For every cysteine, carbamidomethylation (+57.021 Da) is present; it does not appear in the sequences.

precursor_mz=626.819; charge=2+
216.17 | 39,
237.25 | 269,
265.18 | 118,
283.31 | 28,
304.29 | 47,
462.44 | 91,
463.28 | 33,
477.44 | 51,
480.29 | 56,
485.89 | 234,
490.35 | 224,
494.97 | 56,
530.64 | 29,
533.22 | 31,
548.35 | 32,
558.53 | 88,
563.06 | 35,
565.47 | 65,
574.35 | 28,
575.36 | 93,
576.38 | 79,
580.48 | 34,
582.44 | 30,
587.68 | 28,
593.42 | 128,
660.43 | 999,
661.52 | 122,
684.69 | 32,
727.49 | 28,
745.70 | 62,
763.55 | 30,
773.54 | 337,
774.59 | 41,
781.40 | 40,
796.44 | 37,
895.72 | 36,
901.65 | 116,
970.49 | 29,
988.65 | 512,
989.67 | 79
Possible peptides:
1. TYSQIGLWER (prob. 99%)
Formula: C57H85N15O17
Matched intensity: 81%
Bond coverage: 6 of 9
Organism: Drosophila melanogaster
Residues whose order the peaks leave open: T1-Y2, G6-L7, E9-R10
What each peak is: 660.43 y5, 988.65 y8, 773.54 y6, 237.25 a2, 485.89 y8-18^2+, 490.35 y3, 593.42 b5, 661.52 y5 M+1, 265.18 b2, 901.65 y7, 575.36 b5-18, 462.44 b4-18, 989.67 y8 M+1, 565.47 a5, 494.97 y8^2+, 480.29 b4, 304.29 y2, 774.59 y6 M+1, 763.55 b7

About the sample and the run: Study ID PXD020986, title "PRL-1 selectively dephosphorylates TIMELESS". Material from Drosophila melanogaster was analysed. The sample: strain: S2; material: cells, immunoprecipitated gel band. The proteins underwent trypsin digestion. The instrument was LTQ Orbitrap Elite, and the fragmentation method was CID. Expect fragment mass errors of up to 0.5 m/z.